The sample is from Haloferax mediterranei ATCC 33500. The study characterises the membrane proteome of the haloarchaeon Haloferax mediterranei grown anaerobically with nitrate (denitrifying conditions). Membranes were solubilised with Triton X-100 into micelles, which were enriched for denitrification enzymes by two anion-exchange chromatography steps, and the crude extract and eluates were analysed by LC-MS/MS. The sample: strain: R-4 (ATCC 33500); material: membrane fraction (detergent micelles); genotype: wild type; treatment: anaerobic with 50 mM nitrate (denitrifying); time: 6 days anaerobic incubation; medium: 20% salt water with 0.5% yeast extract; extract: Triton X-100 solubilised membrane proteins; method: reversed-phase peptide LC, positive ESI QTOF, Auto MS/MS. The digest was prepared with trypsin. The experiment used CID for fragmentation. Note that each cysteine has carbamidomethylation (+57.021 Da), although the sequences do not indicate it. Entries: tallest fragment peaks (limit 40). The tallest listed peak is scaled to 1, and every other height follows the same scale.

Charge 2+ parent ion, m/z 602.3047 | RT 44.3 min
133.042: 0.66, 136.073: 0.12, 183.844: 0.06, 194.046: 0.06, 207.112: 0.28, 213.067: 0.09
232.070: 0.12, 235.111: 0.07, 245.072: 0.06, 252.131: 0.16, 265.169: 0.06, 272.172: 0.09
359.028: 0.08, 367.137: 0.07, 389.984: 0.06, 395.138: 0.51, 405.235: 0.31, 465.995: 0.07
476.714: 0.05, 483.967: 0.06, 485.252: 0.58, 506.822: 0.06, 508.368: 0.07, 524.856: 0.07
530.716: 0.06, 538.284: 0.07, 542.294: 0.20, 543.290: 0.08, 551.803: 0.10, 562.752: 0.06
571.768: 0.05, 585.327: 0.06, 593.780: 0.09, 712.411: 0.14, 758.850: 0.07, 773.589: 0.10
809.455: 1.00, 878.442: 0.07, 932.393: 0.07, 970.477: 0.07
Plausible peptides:
1. YACPGLGNVPR 0.90
Modifications: only the fixed ones | Monoisotopic mass: 1202.5866 Da | Bonds covered: 4 of 10 | Neutral mass: 1202.595 Da | Residues the ladder does not order: Y1-A2, G5-V9, P10-R11
Assigned peaks: y2 = 272.172; y7 = 712.411; y8 = 809.455; y8²⁺ = 405.235; y9²⁺ = 485.252; b2 = 235.111; b3 = 395.138; a2 = 207.112; precursor-NH3²⁺ = 593.780; C(cam) immonium = 133.042